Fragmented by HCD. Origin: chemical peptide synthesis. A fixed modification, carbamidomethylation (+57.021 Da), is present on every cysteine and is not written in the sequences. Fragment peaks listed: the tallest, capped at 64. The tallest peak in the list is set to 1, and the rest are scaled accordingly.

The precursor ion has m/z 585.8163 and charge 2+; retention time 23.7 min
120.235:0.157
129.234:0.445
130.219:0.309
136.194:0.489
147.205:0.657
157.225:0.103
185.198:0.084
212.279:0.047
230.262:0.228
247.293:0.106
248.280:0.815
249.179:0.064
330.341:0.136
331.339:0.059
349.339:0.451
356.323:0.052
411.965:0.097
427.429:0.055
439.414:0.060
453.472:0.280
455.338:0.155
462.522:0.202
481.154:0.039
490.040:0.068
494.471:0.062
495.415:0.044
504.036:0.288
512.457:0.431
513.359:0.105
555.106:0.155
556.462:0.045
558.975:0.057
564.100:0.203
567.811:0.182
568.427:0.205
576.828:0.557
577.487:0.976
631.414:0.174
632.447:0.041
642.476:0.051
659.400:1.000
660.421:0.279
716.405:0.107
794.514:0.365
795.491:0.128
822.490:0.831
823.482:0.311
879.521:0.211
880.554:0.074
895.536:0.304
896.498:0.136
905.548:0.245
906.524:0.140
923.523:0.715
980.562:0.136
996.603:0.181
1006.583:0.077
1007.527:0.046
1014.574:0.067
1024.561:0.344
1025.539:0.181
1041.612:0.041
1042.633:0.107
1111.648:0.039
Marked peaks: -
Interpretation: RGAAVGFYTTK 0.60